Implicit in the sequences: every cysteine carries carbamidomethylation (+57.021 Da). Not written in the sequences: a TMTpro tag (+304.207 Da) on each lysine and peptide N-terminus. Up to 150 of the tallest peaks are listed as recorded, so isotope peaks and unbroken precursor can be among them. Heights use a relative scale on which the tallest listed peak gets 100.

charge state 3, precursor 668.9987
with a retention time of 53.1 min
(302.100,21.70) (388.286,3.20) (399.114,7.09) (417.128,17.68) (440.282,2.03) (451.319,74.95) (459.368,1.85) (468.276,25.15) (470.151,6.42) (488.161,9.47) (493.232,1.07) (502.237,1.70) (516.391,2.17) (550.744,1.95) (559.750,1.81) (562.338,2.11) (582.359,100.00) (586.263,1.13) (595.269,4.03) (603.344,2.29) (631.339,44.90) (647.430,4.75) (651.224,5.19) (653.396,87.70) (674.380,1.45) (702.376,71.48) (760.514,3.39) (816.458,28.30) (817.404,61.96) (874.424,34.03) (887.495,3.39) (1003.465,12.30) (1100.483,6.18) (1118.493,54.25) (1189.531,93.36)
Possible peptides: {"YYADGEDAYAMK": "99%"}
Mods: only the fixed ones | Mass error: -2.6 ppm | Share of listed intensity explained: 91% | Backbone bonds with an ion: 11 of 11 | Measured neutral mass: 2003.974 Da | Stretches of unproven order: none
Peak assignments: 302.100 [DGE internal] | 440.282 [a1] | 451.319 [y1] | 468.276 [b1] | 582.359 [y2] | 603.344 [a2] | 631.339 [b2] | 653.396 [y3] | 674.380 [a3] | 702.376 [b3] | 816.458 [y4] | 817.404 [b4] | 874.424 [b5] | 887.495 [y5] | 1003.465 [b6] | 1100.483 [b7-H2O] | 1118.493 [b7] | 1189.531 [b8]

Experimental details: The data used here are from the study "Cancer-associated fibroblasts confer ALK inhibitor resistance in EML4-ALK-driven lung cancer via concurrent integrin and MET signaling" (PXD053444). Derived from Homo sapiens. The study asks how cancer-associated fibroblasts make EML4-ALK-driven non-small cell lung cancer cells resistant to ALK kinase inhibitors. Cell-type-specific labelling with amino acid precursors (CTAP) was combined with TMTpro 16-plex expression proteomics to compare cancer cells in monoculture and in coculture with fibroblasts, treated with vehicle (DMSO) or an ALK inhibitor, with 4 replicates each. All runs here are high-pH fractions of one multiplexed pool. The sample: run type: fraction series; extract: whole proteome (no phospho-enrichment); tmt channels: vehicle (DMSO) or ALK inhibitor (AL1), monoculture or coculture with fibroblasts, 4 replicates each; fraction: 11. Peptides were produced with trypsin as the protease. MS instrument: Q Exactive.